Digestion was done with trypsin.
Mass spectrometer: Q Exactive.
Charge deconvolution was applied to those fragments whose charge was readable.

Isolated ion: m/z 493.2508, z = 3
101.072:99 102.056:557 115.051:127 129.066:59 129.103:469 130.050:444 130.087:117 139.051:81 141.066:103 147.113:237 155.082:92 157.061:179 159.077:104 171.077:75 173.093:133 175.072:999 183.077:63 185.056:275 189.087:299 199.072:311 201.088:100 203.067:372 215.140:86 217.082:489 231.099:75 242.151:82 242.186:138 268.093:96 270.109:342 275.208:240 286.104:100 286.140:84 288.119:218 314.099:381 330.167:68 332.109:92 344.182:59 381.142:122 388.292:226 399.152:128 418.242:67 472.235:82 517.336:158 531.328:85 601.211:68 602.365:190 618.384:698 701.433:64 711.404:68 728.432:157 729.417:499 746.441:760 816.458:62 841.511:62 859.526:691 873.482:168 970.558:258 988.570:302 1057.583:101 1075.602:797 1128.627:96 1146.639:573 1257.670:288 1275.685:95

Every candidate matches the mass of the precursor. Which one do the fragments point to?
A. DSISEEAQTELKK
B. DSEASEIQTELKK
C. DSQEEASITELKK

Best fit: B

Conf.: 0.99
Peak identities: y1+ = 147.113 | y2+ = 275.208 | y3+ = 388.292 | y4+ = 517.336 | y5+ = 618.384 | y6+ = 746.441 | y7+ = 859.526 | y8+ = 988.570 | y9+ = 1075.602 | y10+ = 1146.639 | y11+ = 1275.685 | b2+ = 203.067 | b3+ = 332.109 | y1-H2O+ = 129.103 | y1-NH3+ = 130.087 | y6-H2O+ = 728.432 | y6-NH3+ = 729.417 | y7-H2O+ = 841.511 | y8-H2O+ = 970.558 | y9-H2O+ = 1057.583 | y10-H2O+ = 1128.627 | y11-H2O+ = 1257.670 | b2-H2O+ = 185.056 | b3-H2O+ = 314.099 | b6-H2O+ = 601.211 | a2+ = 175.072 | AS-H2O internal = 141.066 | AS internal = 159.077 | EA-CO internal = 173.093 | EA-H2O internal = 183.077 | SE-CO internal = 189.087 | SE-H2O internal = 199.072 | EA internal = 201.088 | SE internal = 217.082 | TE internal = 231.099 | IQ internal = 242.151 | LK internal = 242.186 | SEA-H2O internal = 270.109 | SEA internal = 288.119 | SEI internal = 330.167 | TEL internal = 344.182 | Q immonium = 101.072 | E immonium = 102.056